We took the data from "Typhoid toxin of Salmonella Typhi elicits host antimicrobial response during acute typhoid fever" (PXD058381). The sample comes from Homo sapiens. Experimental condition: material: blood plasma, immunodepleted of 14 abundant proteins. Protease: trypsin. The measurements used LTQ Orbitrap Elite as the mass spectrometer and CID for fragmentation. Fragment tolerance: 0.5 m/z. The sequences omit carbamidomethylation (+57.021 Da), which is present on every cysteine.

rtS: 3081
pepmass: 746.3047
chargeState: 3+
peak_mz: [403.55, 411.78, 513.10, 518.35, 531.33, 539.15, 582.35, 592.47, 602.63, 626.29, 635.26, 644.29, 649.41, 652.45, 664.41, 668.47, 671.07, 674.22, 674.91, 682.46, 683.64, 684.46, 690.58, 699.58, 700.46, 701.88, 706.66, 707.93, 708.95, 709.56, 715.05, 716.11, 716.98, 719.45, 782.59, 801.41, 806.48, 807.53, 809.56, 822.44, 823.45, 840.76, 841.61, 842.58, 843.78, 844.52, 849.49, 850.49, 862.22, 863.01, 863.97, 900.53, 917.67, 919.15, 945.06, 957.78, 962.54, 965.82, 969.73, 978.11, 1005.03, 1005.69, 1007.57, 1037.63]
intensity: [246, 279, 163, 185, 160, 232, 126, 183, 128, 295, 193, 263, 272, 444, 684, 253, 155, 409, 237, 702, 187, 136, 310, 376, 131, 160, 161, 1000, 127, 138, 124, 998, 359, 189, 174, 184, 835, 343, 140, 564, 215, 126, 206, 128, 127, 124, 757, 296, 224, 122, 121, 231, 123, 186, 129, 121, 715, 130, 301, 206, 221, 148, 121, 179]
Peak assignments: y11++ at 644.29, y14++ +GEQ at 801.41, y19++ at 1037.63
Candidate sequences:
- YNDEGGGEQDTEAYDM(ox)SALR (0.85)
Elemental formula: C90H133N25O40S; Theoretical neutral mass: 2235.8862 Da; Mass error: +2.7 ppm; Share of listed intensity explained: 4%; Cleavages seen: 3 of 19; Protein: Cadherin-22 (CDH22, Q9UJ99); Organism: Homo sapiens; Order not fixed by the main ion series: N2-G6, G7-Q9, D10-R20